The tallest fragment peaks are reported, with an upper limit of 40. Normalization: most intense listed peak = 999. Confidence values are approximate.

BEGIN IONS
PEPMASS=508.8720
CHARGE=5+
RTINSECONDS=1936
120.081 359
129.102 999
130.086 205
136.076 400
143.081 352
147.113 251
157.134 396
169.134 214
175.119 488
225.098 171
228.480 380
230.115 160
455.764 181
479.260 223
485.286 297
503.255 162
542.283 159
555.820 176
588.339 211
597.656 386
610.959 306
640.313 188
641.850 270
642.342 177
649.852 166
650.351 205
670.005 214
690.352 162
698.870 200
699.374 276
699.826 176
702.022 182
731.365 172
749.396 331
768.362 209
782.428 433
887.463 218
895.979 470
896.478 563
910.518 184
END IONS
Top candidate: AALTQQHPPVTNGDTVKGHGSGLVR [90%]
Mods: none
Molecular formula: C108H178N36O35
Monoisotopic mass: 2539.3255 Da
Precursor mass error: -0.8 ppm
Matched intensity: 43%
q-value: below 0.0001
Measured neutral mass: 2539.324 Da
Marked peaks:
mz,ion
143.081,b2
175.119,y1
455.764,y9++
555.820,y11++
588.339,y6
597.656,y18+++
641.850,y13++
690.352,y14-NH3++
698.870,y14++
699.374,y14++ M+1
749.396,y15++
782.428,y8
887.463,y18-NH3++
895.979,y18++
896.478,y18++ M+1
910.518,y9

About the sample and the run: The biological source of the sample is Homo sapiens. Sample details: strain: HEK-293T; material: nuclear extract; extract: mNeonGreen-Trap immunoprecipitation. The digesting enzyme was trypsin. Instrument and fragmentation method: Orbitrap Exploris 480, HCD.